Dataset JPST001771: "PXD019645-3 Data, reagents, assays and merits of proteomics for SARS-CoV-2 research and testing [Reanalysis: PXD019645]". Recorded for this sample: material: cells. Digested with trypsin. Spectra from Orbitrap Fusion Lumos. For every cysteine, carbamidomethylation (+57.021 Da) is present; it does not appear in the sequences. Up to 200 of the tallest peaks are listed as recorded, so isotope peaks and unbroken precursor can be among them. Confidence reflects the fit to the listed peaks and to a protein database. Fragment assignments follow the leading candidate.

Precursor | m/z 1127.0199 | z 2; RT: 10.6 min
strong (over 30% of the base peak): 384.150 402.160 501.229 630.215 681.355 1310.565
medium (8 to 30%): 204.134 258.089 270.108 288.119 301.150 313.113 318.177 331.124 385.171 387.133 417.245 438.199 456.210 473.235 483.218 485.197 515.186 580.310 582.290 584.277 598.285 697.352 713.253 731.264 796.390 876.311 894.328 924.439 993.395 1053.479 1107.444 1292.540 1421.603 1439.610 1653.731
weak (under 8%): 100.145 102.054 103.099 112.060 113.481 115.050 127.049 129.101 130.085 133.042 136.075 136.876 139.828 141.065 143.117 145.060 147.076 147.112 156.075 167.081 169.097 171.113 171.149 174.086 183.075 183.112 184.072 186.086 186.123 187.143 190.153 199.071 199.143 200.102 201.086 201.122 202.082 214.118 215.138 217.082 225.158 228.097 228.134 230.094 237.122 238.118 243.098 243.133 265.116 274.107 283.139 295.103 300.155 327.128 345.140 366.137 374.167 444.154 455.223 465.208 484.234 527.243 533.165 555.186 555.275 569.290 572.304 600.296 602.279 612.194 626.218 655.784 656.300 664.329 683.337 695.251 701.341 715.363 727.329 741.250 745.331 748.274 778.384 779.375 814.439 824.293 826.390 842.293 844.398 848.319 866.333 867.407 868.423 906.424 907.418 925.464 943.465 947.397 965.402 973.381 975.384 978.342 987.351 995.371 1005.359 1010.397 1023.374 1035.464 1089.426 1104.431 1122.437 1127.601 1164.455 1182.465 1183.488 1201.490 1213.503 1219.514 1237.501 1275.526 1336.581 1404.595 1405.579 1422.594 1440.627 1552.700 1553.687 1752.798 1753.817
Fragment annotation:
1310.565,y12
384.150,b5-H2O
681.355,y6
630.215,int(PCEGAD)
402.160,b5
501.229,b6
318.177,y3
483.218,b6-H2O
1292.540,y12-H2O
313.113,b4-H2O
387.133,int(EPC)
924.439,y9
796.390,y7
580.310,y5
417.245,y4
473.235,a6
288.119,int(SEA)
1653.731,y15
301.150,y3-NH3
258.089,int(PC)
1439.610,y13
1053.479,y10
1421.603,y13-H2O
204.134,y2
582.290,b7-H2O
270.108,int(SEA-H2O)
331.124,b4
600.296,b7
345.140,int(GSEA)
199.071,int(SE-H2O)
1213.503,y11
444.154,int(PCEG)
217.082,int(SE)
202.082,b3
201.086,int(EA)
664.329,y6-NH3
683.337,b8-H2O
925.464,b10-H2O
300.155,int(EAV)
572.304,a7
1035.464,y10-H2O
171.113,int(AV)
184.072,b3-H2O
374.167,a5
701.341,b8
907.418,y9-NH3
265.116,int(TY)
1552.700,y14
1752.798,y16
1422.594,y13-H2O iso1
867.407,y8
655.784,y12++
215.138,int(TL)
230.094,int(PC-CO)
187.143,int(TL-CO)
201.122,int(VT)
129.101,y1-H2O
243.133,int(LE)
147.112,y1
214.118,int(VN)
183.112,int(VT-H2O)
143.117,int(AV-CO)
136.075,imm Y
814.439,b9
199.143,int(VV)
186.123,y2-H2O
133.042,imm C(cam)
237.122,int(TY-CO)
906.424,y9-H2O
145.060,int(GS)
943.465,b10
174.086,a3
102.054,imm E
130.085,y1-NH3
183.075,int(EA-H2O)
171.149,int(VV-CO)
115.050,b2
127.049,int(GS-H2O)
Proposed sequence: GGSEAVVTLEPCEGADTYVNGK (prob. 99%)
Calculated mass: 2252.0267 Da
Mass error: -0.6 ppm
Intensity explained: 67%
Precursor neutral mass: 2252.025 Da
Order taken from the database: none